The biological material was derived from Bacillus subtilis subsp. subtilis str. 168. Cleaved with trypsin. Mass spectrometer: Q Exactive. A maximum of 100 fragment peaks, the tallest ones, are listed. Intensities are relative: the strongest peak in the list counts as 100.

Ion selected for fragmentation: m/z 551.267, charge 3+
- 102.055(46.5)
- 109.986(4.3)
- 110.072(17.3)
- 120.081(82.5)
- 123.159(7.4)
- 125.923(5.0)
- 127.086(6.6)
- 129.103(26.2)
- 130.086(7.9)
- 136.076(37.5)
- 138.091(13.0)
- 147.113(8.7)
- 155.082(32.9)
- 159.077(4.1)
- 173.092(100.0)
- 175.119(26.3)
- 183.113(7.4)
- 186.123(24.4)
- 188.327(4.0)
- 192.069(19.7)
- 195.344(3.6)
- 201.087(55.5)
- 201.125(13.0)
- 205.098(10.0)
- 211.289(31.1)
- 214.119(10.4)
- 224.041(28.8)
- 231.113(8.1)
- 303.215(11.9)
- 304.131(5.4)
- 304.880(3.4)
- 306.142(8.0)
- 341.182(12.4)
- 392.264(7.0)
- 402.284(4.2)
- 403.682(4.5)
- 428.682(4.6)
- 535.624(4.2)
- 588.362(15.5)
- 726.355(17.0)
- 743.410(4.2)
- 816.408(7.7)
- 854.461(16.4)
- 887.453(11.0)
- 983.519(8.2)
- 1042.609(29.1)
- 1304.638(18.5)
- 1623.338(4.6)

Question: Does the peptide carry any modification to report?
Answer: No modifications to list.

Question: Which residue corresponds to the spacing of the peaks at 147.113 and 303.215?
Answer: With a residue mass of 156.101, arginine (R) matches the gap of 156.102.

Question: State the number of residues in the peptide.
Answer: 13 residues.

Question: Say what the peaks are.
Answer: a2 = 173.09, Imm-F = 120.08, b2 = 201.09, Imm-E = 102.06, Imm-Y = 136.08, y1-H2O = 129.10, y10 = 1304.64, Imm-H = 110.07, y11(2+) = 726.36, y6 = 854.46, y4 = 588.36, y2 = 303.22, int(FG) = 205.10, y1 = 147.11, y7 = 983.52, int(FGT) = 306.14, y1-NH3 = 130.09, y3 = 402.28, int(GT) = 159.08

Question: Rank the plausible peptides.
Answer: AEFGTYEHEWVRK (prob. 0.99)

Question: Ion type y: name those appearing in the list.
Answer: y1, y2, y3, y4, y6, y7, y10 and y11.

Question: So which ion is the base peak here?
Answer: The peak at m/z 173.092 is a2: the first 2 residues (AE), charge 1+, minus CO.

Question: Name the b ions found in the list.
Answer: b2.

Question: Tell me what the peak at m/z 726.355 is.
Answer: Peak at m/z 726.355, assigned y11(2+): the last 11 residues (FGTYEHEWVRK), charge 2+.